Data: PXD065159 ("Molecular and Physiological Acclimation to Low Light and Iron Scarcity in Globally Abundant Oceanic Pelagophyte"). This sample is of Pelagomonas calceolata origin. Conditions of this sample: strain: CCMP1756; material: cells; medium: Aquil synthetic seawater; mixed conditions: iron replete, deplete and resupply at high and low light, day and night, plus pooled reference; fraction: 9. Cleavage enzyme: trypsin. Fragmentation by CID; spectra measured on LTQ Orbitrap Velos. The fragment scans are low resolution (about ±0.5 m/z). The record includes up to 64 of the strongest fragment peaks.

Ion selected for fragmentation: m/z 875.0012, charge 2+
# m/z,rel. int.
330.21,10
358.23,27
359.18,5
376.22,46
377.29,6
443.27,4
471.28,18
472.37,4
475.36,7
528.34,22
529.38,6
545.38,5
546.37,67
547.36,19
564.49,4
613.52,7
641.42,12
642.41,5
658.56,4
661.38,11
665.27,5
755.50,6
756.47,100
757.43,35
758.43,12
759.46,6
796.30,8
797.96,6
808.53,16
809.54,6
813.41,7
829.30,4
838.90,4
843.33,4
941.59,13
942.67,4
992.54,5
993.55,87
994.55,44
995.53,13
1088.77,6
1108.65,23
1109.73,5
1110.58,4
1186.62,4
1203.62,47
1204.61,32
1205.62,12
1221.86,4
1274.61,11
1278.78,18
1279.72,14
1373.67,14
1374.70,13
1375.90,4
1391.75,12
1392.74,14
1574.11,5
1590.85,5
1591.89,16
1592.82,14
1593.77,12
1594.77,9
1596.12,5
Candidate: (tmt)-QLGLDGQFDAVK(tmt)
Confidence: very high, 99%
Competing matches: n/a
Error: +0.2 ppm
Intensity explained: 79%
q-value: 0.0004
Source protein: Pyruvate carboxylase (PCAL00307_LOCUS7066, A0A7S3ZRU9)
Residues: 906-917
Measured neutral mass: 1747.988 Da
Identified fragments: 376.22 -> y1+ +K(tmt), 475.36 -> y2+ +V, 546.37 -> y3+ +A, 661.38 -> y4+ +D, 808.53 -> y5+ +F, 993.55 -> y7+ +GQ, 1108.65 -> y8+ +D, 1278.78 -> y10+ +GL, 1391.75 -> y11+ +L, 358.23 -> b1+ +(tmt)-Q, 471.28 -> b2+ +L, 528.34 -> b3+ +G, 641.42 -> b4+ +L, 756.47 -> b5+ +D, 813.41 -> b6+ +G, 941.59 -> b7+ +Q, 1088.77 -> b8+ +F, 1203.62 -> b9+ +D, 1274.61 -> b10+ +A, 1373.67 -> b11+ +V, 1186.62 -> b9-NH3+, 330.21 -> a1+, 443.27 -> a2+, 613.52 -> a4+, 377.29 -> y1+ 13C, 472.37 -> b2+ 13C, 547.36 -> y3+ 13C, 642.41 -> b4+ 13C, 757.43 -> b5+ 13C, 809.54 -> y5+ 13C, 942.67 -> b7+ 13C, 994.55 -> y7+ 13C, 1109.73 -> y8+ 13C, 1204.61 -> b9+ 13C, 1279.72 -> y10+ 13C, 1374.70 -> b11+ 13C